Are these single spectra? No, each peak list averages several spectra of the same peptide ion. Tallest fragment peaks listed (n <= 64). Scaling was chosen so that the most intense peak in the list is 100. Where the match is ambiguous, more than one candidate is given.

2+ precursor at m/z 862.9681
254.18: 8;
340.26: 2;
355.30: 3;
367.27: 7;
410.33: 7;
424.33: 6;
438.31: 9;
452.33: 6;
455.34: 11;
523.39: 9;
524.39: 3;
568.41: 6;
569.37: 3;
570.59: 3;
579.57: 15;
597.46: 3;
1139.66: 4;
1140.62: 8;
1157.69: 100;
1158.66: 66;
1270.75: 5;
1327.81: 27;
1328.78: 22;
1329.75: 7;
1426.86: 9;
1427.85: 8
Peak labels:
438.31: b5-NH3
455.34: b5
568.41: b6
569.37: b6 13C
570.59: y11-H2O^2+
579.57: y11^2+
1139.66: y11-H2O
1140.62: y11-NH3
1157.69: y11
1158.66: y11 13C
1270.75: y12
1327.81: y13
1328.78: y13 13C
1426.86: y14
1427.85: y14 13C
Rank 1: NALVGLPGVNGLSTEQR 90%
PTMs: none; Molecular formula: C73H125N23O25; Theoretical neutral mass: 1723.9217 Da; Share of listed intensity explained: 83%; Backbone bonds with an ion: 4 of 16; Residues the ladder does not order: N1-L3, P7-R17

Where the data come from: The sample was taken from Zea mays. How were the ions fragmented? By HCD. Low-resolution MS/MS; allow 0.5 m/z on fragment masses.